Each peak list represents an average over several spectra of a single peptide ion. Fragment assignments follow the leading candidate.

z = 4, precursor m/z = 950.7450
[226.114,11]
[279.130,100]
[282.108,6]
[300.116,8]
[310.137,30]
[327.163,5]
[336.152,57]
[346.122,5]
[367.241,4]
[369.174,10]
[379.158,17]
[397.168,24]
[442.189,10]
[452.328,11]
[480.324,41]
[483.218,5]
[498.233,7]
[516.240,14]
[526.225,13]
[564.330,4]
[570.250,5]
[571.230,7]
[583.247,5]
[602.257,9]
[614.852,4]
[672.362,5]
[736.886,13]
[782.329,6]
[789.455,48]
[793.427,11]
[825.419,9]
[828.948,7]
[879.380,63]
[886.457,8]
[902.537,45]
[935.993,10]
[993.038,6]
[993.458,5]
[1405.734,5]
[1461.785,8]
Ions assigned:
279.130	y2 +PY
336.152	y3 +G
483.218	y4 +F
570.250	y5 +S
782.329	y7 +PD
879.380	y8 +P
367.241	b3 +RPL
480.324	b4 +L
789.455	b7 +PPD
902.537	b8 +L
564.330	b10++ +PQ
614.852	b11++ +T
672.362	b12++ +D
736.886	b13++ +E
793.427	b14++ +I
828.948	b15++ +A
886.457	b16++ +D
935.993	b17++ +V
452.328	a4
226.114	PQ internal
282.108	PDS-H2O internal
300.116	PDS internal
310.137	PPD internal
327.163	PQT internal
346.122	TDE internal
397.168	PPDS internal
442.189	PQTD internal
571.230	PQTDE internal
Potential peptides:
#1 RPLLPPDLPQTDEIADVIGAFHVLAELPPDSFGPY (99%)
Explained intensity: 84%; Cleavages seen: 18 of 34; From protein: Phosphoenolpyruvate carboxylase 1 (PEP1, P04711); Taxon: Zea mays; Residues whose order the peaks leave open: R1-L3, P5-D7, P9-Q10, I18-L27, P29-D30, P34-Y35

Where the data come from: Taxonomy: Zea mays. Frag. method: CID.